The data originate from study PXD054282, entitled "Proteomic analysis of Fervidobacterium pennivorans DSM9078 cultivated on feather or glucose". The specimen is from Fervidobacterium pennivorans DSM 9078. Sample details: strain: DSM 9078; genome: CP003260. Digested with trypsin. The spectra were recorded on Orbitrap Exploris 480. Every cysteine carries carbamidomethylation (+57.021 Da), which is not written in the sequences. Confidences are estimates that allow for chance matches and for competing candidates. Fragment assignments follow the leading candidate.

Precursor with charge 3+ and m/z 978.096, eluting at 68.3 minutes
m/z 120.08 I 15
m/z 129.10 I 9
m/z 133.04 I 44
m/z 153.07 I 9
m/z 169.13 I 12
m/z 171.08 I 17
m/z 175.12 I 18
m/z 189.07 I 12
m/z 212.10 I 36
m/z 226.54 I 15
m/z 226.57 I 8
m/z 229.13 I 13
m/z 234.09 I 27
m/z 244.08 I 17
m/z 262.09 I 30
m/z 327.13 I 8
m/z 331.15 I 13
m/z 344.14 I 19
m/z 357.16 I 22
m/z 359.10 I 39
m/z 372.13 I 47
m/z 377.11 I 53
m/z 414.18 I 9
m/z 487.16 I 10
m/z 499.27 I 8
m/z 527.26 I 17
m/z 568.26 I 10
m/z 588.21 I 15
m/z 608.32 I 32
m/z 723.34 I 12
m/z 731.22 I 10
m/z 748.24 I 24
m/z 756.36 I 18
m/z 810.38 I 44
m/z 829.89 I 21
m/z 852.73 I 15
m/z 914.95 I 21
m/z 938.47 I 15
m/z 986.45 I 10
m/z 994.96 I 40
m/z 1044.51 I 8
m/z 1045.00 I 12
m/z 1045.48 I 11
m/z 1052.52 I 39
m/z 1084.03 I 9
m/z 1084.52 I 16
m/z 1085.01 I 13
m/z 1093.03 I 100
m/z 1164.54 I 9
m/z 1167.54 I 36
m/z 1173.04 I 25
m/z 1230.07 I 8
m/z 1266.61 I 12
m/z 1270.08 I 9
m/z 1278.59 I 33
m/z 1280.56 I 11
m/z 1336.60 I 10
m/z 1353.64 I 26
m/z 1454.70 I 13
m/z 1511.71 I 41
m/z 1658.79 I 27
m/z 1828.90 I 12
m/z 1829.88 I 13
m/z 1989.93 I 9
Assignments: 175.12: y1 +R; 608.32: y5; 723.34: y6 +D; 810.38: y7 +S; 938.47: y8 +K; 1052.52: y9 +N; 1167.54: y10 +D; 1266.61: y11 +V; 1353.64: y12 +S; 1454.70: y13 +T; 1511.71: y14 +G; 756.36: y14^2; 1658.79: y15 +F; 829.89: y15^2; 1828.90: y17 +GL; 914.95: y17^2; 994.96: y18^2 +C; 1093.03: y20^2 +PV; 1173.04: y21^2 +C; 1230.07: y22^2 +N; 1278.59: y23^2 +P; 852.73: y23^3; 262.09: b2 +CT; 377.11: b3 +D; 588.21: b5 +PN; 748.24: b6 +C; 229.13: y2-NH3; 1336.60: y12-NH3; 986.45: y18-NH3^2; 1084.03: y20-H2O^2; 1164.54: y21-NH3^2; 1270.08: y23-NH3^2; 244.08: b2-H2O; 359.10: b3-H2O; 731.22: b6-NH3; 133.04: a1; 234.09: a2; 212.10: int. PN; 327.13: int. DPN; 331.15: int. CGL; 357.16: int. CPV; 372.13: int. PNC; 414.18: int. PVCG; 487.16: int. DPNC; 527.26: int. PVCGL; 568.26: int. PNCPV; 120.08: imm. F; 1084.52: y20-H2O^2 13C
Suggested sequence: CTDPNCPVCGLFGTSVDNKSDNTFAR - 0.99
Monoisotopic mass: 2931.2586 Da; Intensity explained: 86%; Bonds covered: 19 of 25; Source protein: CRISPR system Cms endoribonuclease Csm3 (Ferpe_1552, H9UDM6); Protein's organism: Fervidobacterium pennivorans; Precursor neutral mass: 2931.266 Da